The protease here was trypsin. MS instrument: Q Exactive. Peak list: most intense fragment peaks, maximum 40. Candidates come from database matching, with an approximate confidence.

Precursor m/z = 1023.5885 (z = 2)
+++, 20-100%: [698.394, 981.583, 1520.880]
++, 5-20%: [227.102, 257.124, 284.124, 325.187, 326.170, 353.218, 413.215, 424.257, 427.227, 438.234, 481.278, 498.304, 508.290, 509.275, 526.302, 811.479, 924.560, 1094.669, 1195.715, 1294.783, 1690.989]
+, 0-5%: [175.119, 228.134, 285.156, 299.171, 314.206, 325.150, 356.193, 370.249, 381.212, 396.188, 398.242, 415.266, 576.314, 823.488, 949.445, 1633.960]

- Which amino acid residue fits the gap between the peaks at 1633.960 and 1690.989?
  The two peaks differ by 57.029; this matches glycine (G), residue mass 57.021.

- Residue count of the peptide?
  22 residues.

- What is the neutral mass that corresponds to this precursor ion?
  Multiplying (m/z − 1.00728) by 2 gives a neutral mass of 2045.162 Da.

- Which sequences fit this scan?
  GAQVGLPEVTLGLLPGGGGVVR
Confidence: very high

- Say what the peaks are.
  y1+ 175.119, internal PE 227.102, internal QV 228.134, b3+ 257.124, internal QVG 285.156, internal AQV 299.171, internal VTL 314.206, internal LPGG 325.187, internal PEV 326.170, b4+ 356.193, b5-NH3+ 396.188, internal QVGL 398.242, b5+ 413.215, a6+ 498.304, b6-H2O+ 508.290, b6-NH3+ 509.275, b6+ 526.302, y8+ 698.394, y9+ 811.479, y10+ 924.560, y11+ 981.583, y12+ 1094.669, y13+ 1195.715, y14+ 1294.783, y16+ 1520.880, y17+ 1633.960, y18+ 1690.989

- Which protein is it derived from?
  3-hydroxyacyl-CoA dehydrogenase (HNV28_22315, A0A7Y4MT02), residues 135 to 156 (shared; other genes: 1).